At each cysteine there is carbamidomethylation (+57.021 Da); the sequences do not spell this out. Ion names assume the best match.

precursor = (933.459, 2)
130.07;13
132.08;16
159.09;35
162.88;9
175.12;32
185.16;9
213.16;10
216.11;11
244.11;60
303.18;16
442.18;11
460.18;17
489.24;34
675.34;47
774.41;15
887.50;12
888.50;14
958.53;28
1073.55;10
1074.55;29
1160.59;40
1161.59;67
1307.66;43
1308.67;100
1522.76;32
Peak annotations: immonium W at 159.09, y1 at 175.12, int LV-CO at 185.16, int LV at 213.16, a2 at 216.11, b2 at 244.11, y2 at 303.18, b4-H2O at 442.18, b4 at 460.18, y4 at 489.24, y6 at 675.34, y7 at 774.41, y8 at 887.50, y9 at 958.53, y10 at 1073.55, y11 at 1160.59, y12 at 1307.66
Rank 1: GWTDVFSDALVSVGEQR (very strong)
Mods: none
Molecular formula: C82H124N22O28
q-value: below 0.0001
Source protein: 1-deoxy-D-xylulose-5-phosphate synthase (dxs, A0AAD3X5I3)
Position in protein: 318-334
Residues whose order the peaks leave open: G1-W2, T3-D4, S12-V13, G14-E15

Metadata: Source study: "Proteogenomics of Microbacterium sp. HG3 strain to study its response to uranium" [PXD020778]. Sample species: Microbacterium sp. The sample: strain: HG3. Protease used: trypsin. Instrument: Q Exactive HF.